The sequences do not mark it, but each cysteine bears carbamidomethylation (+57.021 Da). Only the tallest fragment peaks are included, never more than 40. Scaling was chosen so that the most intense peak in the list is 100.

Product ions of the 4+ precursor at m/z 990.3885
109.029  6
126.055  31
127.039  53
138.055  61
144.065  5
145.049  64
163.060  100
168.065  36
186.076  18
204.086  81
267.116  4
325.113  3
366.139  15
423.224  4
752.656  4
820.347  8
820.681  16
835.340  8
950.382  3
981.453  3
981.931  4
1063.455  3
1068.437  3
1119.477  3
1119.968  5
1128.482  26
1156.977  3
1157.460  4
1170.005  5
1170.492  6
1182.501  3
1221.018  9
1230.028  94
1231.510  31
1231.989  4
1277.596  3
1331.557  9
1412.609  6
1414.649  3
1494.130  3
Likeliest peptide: MYN[Glycan:HexNAc2Hex8]CTATHTLLDHCDFEK
ID confidence: 90%
Lower-ranked matches: none
Molecular formula: C159H248N28O82S3; Mass error: -0.3 ppm; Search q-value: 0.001; Protein match: Meprin A subunit alpha (Mep1a, P28825); Residues: 255-272
Assignments: 138.055: HexNAc fragment oxonium, 144.065: HexNAc fragment oxonium, 168.065: HexNAc-2H2O oxonium, 186.076: HexNAc-H2O oxonium, 204.086: HexNAc oxonium, 267.116: a2, 366.139: HexHexNAc oxonium, 423.224: y3, 752.656: Y0 3+, 820.347: Y1 3+, 820.681: Y1 3+ M+1, 835.340: y6, 950.382: y7, 1063.455: y8, 1128.482: Y0 2+, 1230.028: Y1 2+, 1277.596: y10, 1331.557: Y2 2+, 1412.609: Y3 2+, 1414.649: y11

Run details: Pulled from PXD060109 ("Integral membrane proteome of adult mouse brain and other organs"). Organism: Mus musculus. Recorded for this sample: genotype: wild type; material: kidney; extract: integral membrane fraction (carbonate-extracted); time: adult. The proteins underwent trypsin digestion.